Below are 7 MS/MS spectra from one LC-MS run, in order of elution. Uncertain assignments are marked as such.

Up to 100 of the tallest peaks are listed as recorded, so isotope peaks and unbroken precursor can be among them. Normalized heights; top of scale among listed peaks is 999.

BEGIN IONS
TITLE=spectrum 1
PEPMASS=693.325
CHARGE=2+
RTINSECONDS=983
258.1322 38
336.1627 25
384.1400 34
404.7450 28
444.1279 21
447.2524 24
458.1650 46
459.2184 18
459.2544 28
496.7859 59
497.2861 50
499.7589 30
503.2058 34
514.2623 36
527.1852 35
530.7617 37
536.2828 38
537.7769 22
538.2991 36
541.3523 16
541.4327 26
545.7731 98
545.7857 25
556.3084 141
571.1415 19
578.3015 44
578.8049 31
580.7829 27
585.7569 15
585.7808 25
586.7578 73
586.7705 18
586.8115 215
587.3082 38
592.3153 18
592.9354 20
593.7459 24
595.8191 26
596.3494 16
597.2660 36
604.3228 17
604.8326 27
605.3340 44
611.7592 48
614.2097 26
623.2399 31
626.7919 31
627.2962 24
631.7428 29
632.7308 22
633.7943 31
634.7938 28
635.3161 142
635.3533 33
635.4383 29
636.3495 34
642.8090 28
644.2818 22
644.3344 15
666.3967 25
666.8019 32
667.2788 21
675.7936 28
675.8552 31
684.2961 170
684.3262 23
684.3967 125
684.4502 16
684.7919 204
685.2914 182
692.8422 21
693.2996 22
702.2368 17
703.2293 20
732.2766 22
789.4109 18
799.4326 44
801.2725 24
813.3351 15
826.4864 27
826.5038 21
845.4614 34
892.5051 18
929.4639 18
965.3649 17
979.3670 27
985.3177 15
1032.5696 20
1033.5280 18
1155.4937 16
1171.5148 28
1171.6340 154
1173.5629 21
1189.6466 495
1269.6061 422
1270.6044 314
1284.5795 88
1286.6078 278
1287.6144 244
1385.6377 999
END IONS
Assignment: TLY[Phospho]EDKPPNTK
ID confidence: 90%
Close rivals: none found
Calculated mass: 1384.6276 Da | Intensity explained: 26% | Backbone bonds with an ion: 7 of 10 | From protein: Membrane-associated guanylate kinase, WW and PDZ domain-containing protein 3 (MAGI3, Q5TCQ9)
Matched peaks:
458.17,b3
459.25,y4
538.30,y5-H2O
556.31,y5
611.76,b10-NH3 2+
633.79,y10-H2O 2+
642.81,y10 2+
644.33,precursor-H3PO4 2+
666.40,y6-H2O
684.33,precursor-H2O 2+
684.40,y6
702.24,b5
799.43,y7
1171.51,y9
1284.58,y10
1385.64,precursor

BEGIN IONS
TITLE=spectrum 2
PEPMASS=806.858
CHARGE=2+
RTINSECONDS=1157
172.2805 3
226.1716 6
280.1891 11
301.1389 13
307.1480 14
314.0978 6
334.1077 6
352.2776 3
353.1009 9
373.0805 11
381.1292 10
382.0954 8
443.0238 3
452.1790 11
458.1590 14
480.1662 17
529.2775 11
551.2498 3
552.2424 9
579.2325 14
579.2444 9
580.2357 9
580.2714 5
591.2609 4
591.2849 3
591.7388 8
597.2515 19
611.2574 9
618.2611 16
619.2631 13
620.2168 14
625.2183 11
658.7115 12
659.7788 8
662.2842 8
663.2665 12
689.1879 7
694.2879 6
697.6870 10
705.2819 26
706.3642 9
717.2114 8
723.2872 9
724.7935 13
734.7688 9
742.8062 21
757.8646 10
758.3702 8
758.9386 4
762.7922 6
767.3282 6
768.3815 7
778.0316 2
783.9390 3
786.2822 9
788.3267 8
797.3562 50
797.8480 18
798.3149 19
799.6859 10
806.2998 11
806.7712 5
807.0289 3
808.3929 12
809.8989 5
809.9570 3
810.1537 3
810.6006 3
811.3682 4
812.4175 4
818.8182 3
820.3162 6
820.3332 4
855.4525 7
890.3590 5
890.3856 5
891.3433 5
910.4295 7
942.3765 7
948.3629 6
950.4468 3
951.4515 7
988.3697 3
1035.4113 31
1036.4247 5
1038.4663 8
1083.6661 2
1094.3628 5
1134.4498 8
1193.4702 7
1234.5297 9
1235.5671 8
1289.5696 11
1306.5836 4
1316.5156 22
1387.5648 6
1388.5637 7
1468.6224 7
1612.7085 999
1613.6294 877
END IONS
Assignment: KPAPSNEPEY[Phospho]LC[Carbamidomethyl]K
ID confidence: 85%
Close rivals: something else [15%]
Calculated mass: 1611.7004 Da | Intensity explained: 43% | Backbone bonds with an ion: 6 of 12 | From protein: Chromodomain-helicase-DNA-binding protein 2 (CHD2, O14647)
Matched peaks:
307.15,y2
597.25,b10 2+
663.27,y4
694.29,y11 2+
706.36,b7-H2O
724.79,b12-H2O 2+
742.81,y12 2+
757.86,precursor-H3PO4 2+
758.37,precursor-H3PO4 2+ M+1
797.85,precursor-H2O 2+
950.45,b9
1289.57,b11-NH3
1306.58,b11
1316.52,y10
1387.56,y11
1388.56,y11 M+1
1612.71,precursor

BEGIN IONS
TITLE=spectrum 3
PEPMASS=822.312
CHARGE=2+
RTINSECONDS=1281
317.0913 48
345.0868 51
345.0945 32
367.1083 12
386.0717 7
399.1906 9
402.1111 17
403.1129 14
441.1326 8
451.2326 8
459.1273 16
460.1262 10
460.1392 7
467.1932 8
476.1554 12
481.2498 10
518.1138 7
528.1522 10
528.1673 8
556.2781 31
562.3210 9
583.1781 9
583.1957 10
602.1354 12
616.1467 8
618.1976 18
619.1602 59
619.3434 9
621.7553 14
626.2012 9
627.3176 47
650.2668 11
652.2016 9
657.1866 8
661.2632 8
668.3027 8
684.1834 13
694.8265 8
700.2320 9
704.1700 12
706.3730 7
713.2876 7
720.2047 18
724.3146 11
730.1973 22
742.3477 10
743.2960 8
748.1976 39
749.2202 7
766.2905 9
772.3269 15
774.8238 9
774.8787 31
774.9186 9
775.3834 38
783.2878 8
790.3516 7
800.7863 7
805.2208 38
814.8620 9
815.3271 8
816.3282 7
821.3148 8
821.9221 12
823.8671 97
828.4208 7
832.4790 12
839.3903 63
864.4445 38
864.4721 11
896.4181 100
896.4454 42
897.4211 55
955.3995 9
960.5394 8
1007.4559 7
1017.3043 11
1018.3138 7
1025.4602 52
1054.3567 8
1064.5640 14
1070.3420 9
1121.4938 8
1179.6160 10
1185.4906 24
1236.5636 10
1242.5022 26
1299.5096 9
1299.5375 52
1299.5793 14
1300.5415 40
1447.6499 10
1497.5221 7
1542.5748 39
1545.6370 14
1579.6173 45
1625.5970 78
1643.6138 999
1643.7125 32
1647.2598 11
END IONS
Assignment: TY[Phospho]GGC[Carbamidomethyl]EGPDAM[Oxidation]YVK
ID confidence: 99%
Close rivals: none found
Calculated mass: 1642.6045 Da | Intensity explained: 66% | Backbone bonds with an ion: 11 of 13 | From protein: Elongin-C (ELOC, Q15369)
Matched peaks:
317.09,a2
345.09,b2
402.11,b3
459.13,b4
460.13,b4 M+1
518.11,Y[Phospho]GGC[Carbamidomethyl] internal
556.28,y4
619.16,b5
621.76,y11 2+
627.32,y5
650.27,y12 2+
720.20,a6
730.20,b6-H2O
742.35,y6
748.20,b6
805.22,b7
839.39,y7
896.42,y8
897.42,y8 M+1
1007.46,y9-H2O
1017.30,b9
1018.31,b9 M+1
1025.46,y9
1070.34,b10-H2O
1121.49,y10-CH4SO
1185.49,y10
1242.50,y11
1299.54,y12
1300.54,y12 M+1
1497.52,b13
1542.57,y13
1643.61,precursor

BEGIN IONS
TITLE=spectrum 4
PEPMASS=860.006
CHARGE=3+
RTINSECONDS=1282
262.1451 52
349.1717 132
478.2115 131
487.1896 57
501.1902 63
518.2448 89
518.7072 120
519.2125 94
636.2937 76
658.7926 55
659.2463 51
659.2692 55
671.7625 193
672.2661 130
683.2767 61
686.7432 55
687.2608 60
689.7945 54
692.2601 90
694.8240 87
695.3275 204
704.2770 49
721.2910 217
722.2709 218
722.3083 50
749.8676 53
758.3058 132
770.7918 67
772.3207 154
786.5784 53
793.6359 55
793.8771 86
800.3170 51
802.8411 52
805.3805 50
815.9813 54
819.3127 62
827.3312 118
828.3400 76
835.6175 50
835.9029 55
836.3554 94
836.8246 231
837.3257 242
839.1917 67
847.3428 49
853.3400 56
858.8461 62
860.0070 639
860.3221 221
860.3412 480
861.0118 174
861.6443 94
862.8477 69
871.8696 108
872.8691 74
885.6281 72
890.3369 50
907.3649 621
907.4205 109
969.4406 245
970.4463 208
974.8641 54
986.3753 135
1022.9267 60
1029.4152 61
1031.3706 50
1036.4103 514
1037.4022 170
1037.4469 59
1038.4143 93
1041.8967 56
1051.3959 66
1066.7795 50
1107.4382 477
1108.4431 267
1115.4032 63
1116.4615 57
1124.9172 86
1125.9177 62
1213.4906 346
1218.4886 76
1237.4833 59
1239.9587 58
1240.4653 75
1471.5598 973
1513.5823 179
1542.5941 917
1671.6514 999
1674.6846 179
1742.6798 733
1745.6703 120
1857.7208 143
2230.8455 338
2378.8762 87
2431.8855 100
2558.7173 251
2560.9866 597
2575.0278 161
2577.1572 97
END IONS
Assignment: VTETSSHDIY[Phospho]EEAEADNEESDK
ID confidence: 98%
Close rivals: none found
Calculated mass: 2576.9916 Da | Intensity explained: 58% | Backbone bonds with an ion: 14 of 21 | From protein: MAP7 domain-containing protein 3 (MAP7D3, Q8IWC1)
Matched peaks:
349.17,y3
478.21,y4
518.24,b5
518.71,y9 2+
519.21,y9 2+ M+1
671.76,b11 2+
672.27,b11 2+ M+1
683.28,y12 2+
704.28,y6-NH3
721.29,y6
819.31,y7-NH3
827.33,precursor-H3PO4 3+
860.01,precursor 3+
860.34,precursor 3+ M+1
862.85,b15-H2O 2+
890.34,y8-NH3
907.36,y8
986.38,b17 2+
1036.41,y9
1041.90,b18-H2O 2+
1107.44,y10
1108.44,y10 M+1
1115.40,b19 2+
1124.92,y19 2+
1213.49,b10
1218.49,y11-H2O
1239.96,y21 2+
1240.47,y21 2+ M+1
1471.56,b12
1542.59,b13
1671.65,b14
1742.68,b15
1857.72,b16
2230.85,y19-H2O
2431.89,b21

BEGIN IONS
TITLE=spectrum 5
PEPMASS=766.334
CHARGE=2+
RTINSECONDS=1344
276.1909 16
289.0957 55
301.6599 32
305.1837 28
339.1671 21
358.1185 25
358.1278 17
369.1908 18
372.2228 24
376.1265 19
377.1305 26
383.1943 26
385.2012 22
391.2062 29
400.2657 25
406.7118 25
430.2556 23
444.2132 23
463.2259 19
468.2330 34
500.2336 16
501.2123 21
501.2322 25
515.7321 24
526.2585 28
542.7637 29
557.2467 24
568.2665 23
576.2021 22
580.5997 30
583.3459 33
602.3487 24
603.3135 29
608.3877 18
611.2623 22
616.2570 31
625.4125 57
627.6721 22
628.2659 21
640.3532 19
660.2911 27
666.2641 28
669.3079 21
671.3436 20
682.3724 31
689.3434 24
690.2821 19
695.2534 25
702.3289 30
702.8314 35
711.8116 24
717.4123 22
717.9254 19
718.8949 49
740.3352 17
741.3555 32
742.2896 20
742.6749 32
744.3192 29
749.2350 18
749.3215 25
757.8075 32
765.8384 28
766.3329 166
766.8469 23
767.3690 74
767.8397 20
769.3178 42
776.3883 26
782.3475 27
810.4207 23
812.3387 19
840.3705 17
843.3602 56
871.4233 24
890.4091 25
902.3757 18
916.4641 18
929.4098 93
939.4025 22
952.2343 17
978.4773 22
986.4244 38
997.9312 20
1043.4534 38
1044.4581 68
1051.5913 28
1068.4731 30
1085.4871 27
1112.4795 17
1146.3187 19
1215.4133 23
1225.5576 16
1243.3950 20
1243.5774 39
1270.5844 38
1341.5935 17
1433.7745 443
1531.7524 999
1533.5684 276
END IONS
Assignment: C[Carbamidomethyl]QSLGGPAAAY[Phospho]ATGK
ID confidence: 80%
Close rivals: C[Carbamidomethyl]QSLGGPAAAYAT[Phospho]GK [10%]
From protein: Proline-rich protein 12 (PRR12, Q9ULL5)
Matched peaks, assuming the first:
289.10,b2
305.18,y3
358.12,b3-H2O
376.13,b3
690.28,y6
757.81,precursor-NH3 2+
766.33,precursor 2+
929.41,y9
986.42,y10
1043.45,y11
1225.56,y13-H2O
1243.58,y13

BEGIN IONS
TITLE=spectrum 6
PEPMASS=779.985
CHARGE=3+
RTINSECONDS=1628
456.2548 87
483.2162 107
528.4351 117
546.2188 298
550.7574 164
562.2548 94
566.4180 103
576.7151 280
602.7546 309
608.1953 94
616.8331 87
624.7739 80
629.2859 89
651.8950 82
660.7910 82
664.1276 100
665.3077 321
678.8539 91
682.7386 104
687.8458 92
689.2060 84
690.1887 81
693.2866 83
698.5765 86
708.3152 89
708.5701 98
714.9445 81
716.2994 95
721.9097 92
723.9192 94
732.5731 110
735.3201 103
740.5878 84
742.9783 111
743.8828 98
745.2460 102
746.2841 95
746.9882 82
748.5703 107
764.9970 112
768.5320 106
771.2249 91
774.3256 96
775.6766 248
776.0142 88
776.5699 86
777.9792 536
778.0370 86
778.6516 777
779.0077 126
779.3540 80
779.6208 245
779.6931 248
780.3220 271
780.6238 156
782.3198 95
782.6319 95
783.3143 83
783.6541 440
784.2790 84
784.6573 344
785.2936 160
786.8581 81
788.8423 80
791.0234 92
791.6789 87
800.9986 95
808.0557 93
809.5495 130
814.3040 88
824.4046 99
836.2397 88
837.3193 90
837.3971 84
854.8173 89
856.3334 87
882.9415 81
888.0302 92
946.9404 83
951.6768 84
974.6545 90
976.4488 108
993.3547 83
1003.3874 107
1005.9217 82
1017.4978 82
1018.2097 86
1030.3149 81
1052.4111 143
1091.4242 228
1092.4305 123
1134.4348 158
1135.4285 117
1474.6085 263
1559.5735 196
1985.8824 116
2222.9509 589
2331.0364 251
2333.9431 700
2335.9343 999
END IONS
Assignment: RDDIEDGDSMISS[Phospho]ATSDTGSAK
ID confidence: 60%
Close rivals: RDDIEDGDSMIS[Phospho]SATSDTGSAK [30%]
From protein: Protein polybromo-1 (PBRM1, Q86U86)
Matched peaks, assuming the first:
483.22,b4-NH3
546.22,y11 2+
602.75,y12 2+
629.29,b5
665.31,y7
837.32,b15 2+
837.40,y9
1003.39,b9
1091.42,y11
1092.43,y11 M+1
1134.43,b10
1135.43,b10 M+1
1474.61,b14-H3PO4

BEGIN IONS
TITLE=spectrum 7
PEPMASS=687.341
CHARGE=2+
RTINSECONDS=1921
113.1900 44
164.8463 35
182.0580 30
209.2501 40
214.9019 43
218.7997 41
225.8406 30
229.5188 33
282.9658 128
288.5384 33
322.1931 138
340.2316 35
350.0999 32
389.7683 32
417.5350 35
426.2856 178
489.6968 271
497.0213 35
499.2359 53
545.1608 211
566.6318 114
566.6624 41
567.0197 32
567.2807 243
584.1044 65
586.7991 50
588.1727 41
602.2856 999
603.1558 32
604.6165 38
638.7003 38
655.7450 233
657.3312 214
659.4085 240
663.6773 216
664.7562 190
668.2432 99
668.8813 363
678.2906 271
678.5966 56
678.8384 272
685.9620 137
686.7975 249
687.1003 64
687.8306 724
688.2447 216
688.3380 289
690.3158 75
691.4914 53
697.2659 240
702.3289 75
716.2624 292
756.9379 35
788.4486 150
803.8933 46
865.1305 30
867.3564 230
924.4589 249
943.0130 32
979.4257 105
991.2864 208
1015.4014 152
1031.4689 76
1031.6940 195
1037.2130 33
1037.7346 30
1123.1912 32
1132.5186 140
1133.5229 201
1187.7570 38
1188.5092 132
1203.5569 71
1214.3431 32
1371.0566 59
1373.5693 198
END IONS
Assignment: VAATY[Phospho]EAGALSLK
ID confidence: 90%
Close rivals: none found
Calculated mass: 1372.6639 Da | Intensity explained: 24% | Backbone bonds with an ion: 5 of 12 | From protein: Alsin (ALS2, Q96Q42)
Matched peaks:
545.16,ATY[Phospho]E internal
602.29,y11 2+
659.41,y7
678.84,precursor-NH3 2+
697.27,b6-H2O
788.45,y8
1031.47,y9
1132.52,y10
1203.56,y11

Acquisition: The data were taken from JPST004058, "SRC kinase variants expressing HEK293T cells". Source organism: Homo sapiens. HEK293T cells expressing GFP-fused SRC kinase domain variants were compared with GFP-only control cells. Phosphopeptides were enriched and analysed by phosphoproteomics to study the effects of the variants. Experimental condition: strain: HEK293T; material: cell lysate; extract: TiO2 phosphopeptide enrichment. The digesting enzyme was trypsin.